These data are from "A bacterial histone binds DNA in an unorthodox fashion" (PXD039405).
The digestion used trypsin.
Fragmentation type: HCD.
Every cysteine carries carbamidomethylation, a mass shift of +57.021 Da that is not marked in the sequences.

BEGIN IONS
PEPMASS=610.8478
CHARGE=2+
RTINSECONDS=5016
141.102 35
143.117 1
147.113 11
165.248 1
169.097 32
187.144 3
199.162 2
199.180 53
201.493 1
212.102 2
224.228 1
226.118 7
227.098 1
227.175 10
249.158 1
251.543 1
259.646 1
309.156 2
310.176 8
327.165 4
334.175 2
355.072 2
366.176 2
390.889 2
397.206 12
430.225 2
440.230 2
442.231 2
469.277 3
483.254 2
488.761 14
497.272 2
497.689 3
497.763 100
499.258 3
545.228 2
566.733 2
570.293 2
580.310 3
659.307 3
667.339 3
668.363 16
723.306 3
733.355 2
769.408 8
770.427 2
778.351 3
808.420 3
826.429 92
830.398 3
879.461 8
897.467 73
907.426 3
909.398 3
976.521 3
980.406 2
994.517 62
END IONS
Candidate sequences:
1. LIPAGTGLTSYK (0.99)
Calculated monoisotopic mass: 1219.6812 Da
Explained intensity: 87%
Bonds covered: 8 of 11
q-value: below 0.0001
Source protein: DNA-directed RNA polymerase subunit beta' (rpoC, Q6MJ10)
Annotated peaks: int(PA-CO) 141.102, y1 147.113, int(PA) 169.097, a2 199.180, int(PAG) 226.118, b2 227.175, y2 310.176, int(PAGT) 327.165, y3 397.206, y9-H2O 2+ 440.230, y10-H2O 2+ 488.761, int(PAGTGL) 497.272, y10 2+ 497.763, y6 668.363, y7 769.408, y8-H2O 808.420, y8 826.429, y9-H2O 879.461, y9 897.467, y10 994.517